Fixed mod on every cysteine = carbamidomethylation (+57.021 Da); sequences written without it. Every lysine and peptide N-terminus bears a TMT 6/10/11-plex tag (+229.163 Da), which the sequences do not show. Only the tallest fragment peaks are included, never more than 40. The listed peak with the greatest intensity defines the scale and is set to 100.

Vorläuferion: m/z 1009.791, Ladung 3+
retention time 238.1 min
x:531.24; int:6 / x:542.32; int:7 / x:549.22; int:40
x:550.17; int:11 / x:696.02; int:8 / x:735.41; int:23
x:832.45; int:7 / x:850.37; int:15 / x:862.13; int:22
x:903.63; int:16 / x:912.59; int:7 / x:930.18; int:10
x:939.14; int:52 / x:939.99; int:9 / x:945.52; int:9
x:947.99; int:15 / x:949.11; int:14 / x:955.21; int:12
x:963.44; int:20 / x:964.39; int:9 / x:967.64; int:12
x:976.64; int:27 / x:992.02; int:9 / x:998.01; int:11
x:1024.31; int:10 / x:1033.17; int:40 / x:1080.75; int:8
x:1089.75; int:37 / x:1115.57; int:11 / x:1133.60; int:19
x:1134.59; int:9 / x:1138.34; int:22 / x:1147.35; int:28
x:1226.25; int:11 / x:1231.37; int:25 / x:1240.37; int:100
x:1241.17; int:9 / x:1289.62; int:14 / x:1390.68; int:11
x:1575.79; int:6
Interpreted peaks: y(5) = 549.22, y(6) = 735.41, y(7) = 850.37, y(8) = 963.44, y(10) = 1133.60, b(3) = 542.32, b(9) = 1289.62, b(10) = 1390.68, b(10)^2 = 696.02, b(12) = 1575.79, b(13)^2 = 862.13, b(14)^2 = 912.59, b(15)^2 = 947.99, b(16)^2 = 976.64, b(17)^2 = 1033.17, b(18)^2 = 1089.75, b(19)^2 = 1147.35, b(20)^2 = 1240.37, y(5)-H2O = 531.24, y(7)-H2O = 832.45, y(8)-H2O = 945.52, y(10)-H2O = 1115.57, b(14)-H2O^2 = 903.63, b(15)-H2O^2 = 939.14, b(16)-H2O^2 = 967.64, b(18)-H2O^2 = 1080.75, b(19)-H2O^2 = 1138.34, b(20)-H2O^2 = 1231.37, y(5) isotope = 550.17, y(8) isotope = 964.39, y(10) isotope = 1134.59
Suggested sequence: QAIDDDCNQTGQM(ox)TAGLLDWPQGTF, probability 0.90
Chemical formula: C125[13C]4H196N33[15N]O46S2 | Calculated monoisotopic mass: 3026.3589 Da | Matched intensity: 87% | Bonds covered: 12 of 24 | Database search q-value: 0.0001 | Protein match: Electron transfer flavoprotein subunit beta (Etfb, Q68FU3) | Position in protein: 125-149 | Observed mass: 3026.351 Da | Order not shown by the fragments: Q1-I3, D4-Q9, G11-Q12, P21-F25

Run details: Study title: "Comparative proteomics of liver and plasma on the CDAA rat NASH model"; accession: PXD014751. The specimen is from Rattus norvegicus. Recorded for this sample: strain: Han Wistar (RjHan:WI); time: 12 weeks on diet; diet: CDAA and CSAA animals mixed in one TMT plex. The peptides result from digestion with trypsin. Fragment spectra were generated by CID and measured on Orbitrap Fusion Lumos. Fragment tolerance: 0.5 m/z.